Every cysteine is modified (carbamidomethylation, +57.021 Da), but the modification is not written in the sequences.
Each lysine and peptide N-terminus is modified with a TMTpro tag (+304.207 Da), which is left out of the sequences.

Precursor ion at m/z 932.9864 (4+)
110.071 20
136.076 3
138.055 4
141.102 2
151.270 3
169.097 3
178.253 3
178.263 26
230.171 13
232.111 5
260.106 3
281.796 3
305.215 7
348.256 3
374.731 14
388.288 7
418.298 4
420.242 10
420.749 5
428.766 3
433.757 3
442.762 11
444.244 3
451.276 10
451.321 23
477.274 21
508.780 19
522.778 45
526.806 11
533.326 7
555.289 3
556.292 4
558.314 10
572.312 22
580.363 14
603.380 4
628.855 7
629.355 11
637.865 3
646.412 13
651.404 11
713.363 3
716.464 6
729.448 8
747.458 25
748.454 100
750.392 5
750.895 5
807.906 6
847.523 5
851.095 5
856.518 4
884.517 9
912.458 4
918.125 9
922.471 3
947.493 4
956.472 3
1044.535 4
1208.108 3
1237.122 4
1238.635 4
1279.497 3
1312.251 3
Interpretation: DLLTHCVIQDDLDKDCSNMVPAEK
Conf.: 99%
Chemical formula: C140[13C]21H265N35[15N]6O52S3
Calculated monoisotopic mass: 3727.9041 Da
Error: +3.3 ppm
Matched intensity: 63%
Protein match: Acyl-coenzyme A thioesterase 11 (Acot11, Q8VHQ9)
Measured neutral mass: 3727.916 Da
Residues whose order the peaks leave open: Q9-D10, L12-M19
Peak annotations: y1 at 451.321, y2 at 580.363, y3 at 651.404, y4 at 748.454, y4^2 at 374.731, y5 at 847.523, y16^2 at 1237.122, b1 at 420.242, b2 at 533.326, b3 at 646.412, b4 at 747.458, b5 at 884.517, b5^2 at 442.762, b6^2 at 522.778, b7^2 at 572.312, b8^2 at 628.855, b10^2 at 750.392, b11^2 at 807.906, b4-H2O at 729.448, b5-H2O^2 at 433.757, a5 at 856.518, internal PA-CO at 141.102, internal PA at 169.097, internal CV-CO at 232.111, internal CV at 260.106, immonium H at 110.071, tag ion at 305.215, b10^2 13C at 750.895

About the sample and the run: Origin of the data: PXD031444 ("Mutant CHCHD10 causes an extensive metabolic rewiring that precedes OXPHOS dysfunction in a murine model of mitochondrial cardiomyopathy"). Species sampled: Mus musculus. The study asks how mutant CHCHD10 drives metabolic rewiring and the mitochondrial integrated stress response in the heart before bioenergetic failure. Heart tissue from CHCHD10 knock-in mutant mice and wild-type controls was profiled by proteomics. Sample conditions: material: heart. Protein digestion was performed with trypsin. Peptides were fragmented with HCD and the spectra were recorded on Orbitrap Fusion Lumos.